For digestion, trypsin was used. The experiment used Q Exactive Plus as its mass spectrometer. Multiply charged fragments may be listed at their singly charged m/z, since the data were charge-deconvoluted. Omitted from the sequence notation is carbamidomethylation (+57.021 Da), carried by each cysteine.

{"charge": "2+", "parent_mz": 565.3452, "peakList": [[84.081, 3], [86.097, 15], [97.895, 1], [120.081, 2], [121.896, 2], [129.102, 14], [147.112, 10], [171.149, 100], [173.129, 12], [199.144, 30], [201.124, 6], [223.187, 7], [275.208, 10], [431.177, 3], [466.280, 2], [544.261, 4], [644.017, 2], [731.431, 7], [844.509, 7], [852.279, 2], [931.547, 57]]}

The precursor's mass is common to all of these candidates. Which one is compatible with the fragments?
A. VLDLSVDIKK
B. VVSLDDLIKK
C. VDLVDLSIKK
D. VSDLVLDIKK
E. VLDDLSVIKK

B: VVSLDDLIKK. A count of matched b and y ions gives 2 for A, 7 for B, 2 for C, 2 for D and 2 for E.

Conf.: confident, 99%
Fragment assignments:
171.149  a2
931.547  y8
199.144  b2
86.097  Imm-L/I
129.102  y1-18
173.129  int(SL-28)
275.208  y2
147.112  y1
844.509  y7
731.431  y6
201.124  int(SL)
84.081  Imm-K-17
431.177  int(SLDD)
466.280  y8^2+